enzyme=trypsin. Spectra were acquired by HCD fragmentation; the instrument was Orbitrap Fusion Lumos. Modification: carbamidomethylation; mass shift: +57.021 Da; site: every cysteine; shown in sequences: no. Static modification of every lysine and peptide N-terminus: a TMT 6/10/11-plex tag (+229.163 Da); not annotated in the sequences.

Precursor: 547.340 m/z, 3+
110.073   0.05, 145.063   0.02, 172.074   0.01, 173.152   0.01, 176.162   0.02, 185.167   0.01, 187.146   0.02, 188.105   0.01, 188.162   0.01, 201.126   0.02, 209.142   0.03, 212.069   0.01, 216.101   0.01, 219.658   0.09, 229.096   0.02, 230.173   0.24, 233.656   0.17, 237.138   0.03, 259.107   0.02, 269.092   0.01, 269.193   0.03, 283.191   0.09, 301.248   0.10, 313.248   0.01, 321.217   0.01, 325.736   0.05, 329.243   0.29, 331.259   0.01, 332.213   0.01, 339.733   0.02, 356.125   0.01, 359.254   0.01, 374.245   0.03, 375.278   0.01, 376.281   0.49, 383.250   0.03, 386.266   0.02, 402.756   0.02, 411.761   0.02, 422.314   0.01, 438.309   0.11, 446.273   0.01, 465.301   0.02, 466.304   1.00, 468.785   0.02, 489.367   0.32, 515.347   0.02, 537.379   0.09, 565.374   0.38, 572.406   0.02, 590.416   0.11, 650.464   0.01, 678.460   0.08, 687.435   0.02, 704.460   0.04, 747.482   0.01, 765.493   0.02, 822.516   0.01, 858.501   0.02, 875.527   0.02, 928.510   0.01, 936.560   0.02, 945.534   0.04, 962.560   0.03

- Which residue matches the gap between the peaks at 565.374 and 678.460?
  Observed 113.086, residue mass 113.084, matched to leucine or isoleucine (L/I).

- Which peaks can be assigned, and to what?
  110.073 is immonium H; 145.063 is int SG; 172.074 is int GN; 188.105 is int NT-CO; 201.126 is int IS; 209.142 is int HV-CO; 216.101 is int NT; 229.096 is int NN; 230.173 is whole tag; 233.656 is b2++; 237.138 is int HV; 259.107 is int SGN; 283.191 is b3++; 301.248 is a1+; 329.243 is b1+; 339.733 is b4++; 359.254 is y1-NH3+; 374.245 is b5-H2O++; 376.281 is y1+; 383.250 is b5++; 402.756 is b6-H2O++; 411.761 is b6++; 438.309 is a2+; 466.304 is b2+; 468.785 is b7++; 489.367 is y2+; 537.379 is a3+; 565.374 is b3+; 572.406 is y3-H2O+; 590.416 is y3+; 650.464 is a4+; 678.460 is b4+; 687.435 is y4-NH3+; 704.460 is y4+; 747.482 is b5-H2O+; 765.493 is b5+; 822.516 is b6+; 858.501 is y6-NH3+; 875.527 is y6+; 936.560 is b7+; 945.534 is y7-NH3+; 962.560 is y7+

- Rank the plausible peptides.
  VHVISGNNTLK [confident]

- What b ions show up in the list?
  b1, b2, b3, b4, b5, b6 and b7.

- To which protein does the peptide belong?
  AAA ATPase (Dhaf_0648, B8FVS7), residues 89 to 99.

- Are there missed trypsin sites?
  No missed sites.

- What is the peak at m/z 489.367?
  The peak at m/z 489.367 belongs to y2+, i.e. the last 2 residues (LK), charge 1+.